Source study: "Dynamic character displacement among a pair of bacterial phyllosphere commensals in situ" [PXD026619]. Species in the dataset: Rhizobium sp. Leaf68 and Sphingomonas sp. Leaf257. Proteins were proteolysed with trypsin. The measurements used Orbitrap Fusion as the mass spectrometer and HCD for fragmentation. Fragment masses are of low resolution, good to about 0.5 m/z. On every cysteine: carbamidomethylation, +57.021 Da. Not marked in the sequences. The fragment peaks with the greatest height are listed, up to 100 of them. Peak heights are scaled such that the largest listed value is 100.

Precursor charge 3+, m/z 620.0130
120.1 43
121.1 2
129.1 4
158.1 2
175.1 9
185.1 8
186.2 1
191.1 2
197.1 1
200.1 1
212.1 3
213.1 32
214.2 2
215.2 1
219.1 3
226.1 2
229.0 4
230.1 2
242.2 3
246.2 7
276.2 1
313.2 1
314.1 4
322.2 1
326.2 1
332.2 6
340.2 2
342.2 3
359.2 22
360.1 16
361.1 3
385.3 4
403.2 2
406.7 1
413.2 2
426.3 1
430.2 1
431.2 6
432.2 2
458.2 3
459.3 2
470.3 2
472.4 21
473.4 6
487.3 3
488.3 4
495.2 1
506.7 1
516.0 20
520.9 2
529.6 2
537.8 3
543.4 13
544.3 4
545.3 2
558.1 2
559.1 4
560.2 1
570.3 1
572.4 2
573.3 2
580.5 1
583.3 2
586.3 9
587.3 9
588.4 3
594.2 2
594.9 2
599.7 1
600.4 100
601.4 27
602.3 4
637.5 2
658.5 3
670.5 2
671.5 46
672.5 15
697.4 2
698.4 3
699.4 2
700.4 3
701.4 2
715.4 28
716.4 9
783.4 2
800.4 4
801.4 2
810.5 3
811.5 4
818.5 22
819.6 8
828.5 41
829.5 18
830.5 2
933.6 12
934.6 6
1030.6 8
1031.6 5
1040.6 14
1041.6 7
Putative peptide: KPNFVELPDFAGALLAR
Match confidence: 99%
Not ruled out: n/a
Modifications: none | Calculated mass: 1857.0149 Da | Mass error: +1.2 ppm | Intensity explained: 72% | Cleavages seen: 13 of 16 | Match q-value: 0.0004 | Precursor neutral mass: 1857.017 Da | Residues whose order the peaks leave open: K1-F4
Assignments: imm F at 120.1, y1 at 175.1, y2 at 246.2, y3-NH3 at 342.2, y3 at 359.2, y4 at 472.4, y4 isotope at 473.4, b4 at 487.3, y10++ at 516.0, y5 at 543.4, y5 isotope at 544.3, y11++ at 572.4, b5 at 586.3, y6 at 600.4, y6 isotope at 601.4, b12++ at 658.5, y7 at 671.5, y7 isotope at 672.5, b6-NH3 at 698.4, b6 at 715.4, b6 isotope at 716.4, b7-H2O at 810.5, b7-NH3 at 811.5, y8 at 818.5, y8 isotope at 819.6, b7 at 828.5, b7 isotope at 829.5, y9 at 933.6, y9 isotope at 934.6, y10 at 1030.6, y10 isotope at 1031.6, b9 at 1040.6, b9 isotope at 1041.6